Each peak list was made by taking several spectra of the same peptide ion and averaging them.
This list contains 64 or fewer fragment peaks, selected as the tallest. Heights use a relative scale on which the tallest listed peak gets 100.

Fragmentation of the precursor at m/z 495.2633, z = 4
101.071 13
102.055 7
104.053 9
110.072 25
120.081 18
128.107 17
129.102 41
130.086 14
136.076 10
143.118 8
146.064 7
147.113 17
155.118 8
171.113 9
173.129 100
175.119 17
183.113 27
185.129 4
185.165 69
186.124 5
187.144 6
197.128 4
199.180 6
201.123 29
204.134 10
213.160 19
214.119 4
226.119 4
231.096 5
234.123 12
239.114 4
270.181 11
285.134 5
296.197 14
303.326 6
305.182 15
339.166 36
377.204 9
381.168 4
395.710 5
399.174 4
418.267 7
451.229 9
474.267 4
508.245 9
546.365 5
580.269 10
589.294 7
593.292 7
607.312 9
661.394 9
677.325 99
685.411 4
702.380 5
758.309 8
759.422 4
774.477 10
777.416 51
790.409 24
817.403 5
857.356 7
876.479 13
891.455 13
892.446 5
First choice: TITFHTQEVM[+15.9949]LDKITGK (90%)
Chemical formula: C87H144N22O28S; Intensity explained: 25%; Backbone bonds with an ion: 7 of 16
Fragment ions: 147.113: y(1), 204.134: y(2), 305.182: y(3), 418.267: y(4), 546.365: y(5), 661.394: y(6), 774.477: y(7), 129.102: y(1)-H2O, 130.086: y(1)-NH3, 186.124: y(2)-H2O, 201.123: y(4)-NH3 2+, 197.128: b(2)-H2O, 187.144: a(2), 101.071: immonium Q, 102.055: immonium E, 104.053: immonium M, 110.072: immonium H, 120.081: immonium F

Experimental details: The sample originates from Escherichia coli. The spectra were recorded with HCD fragmentation.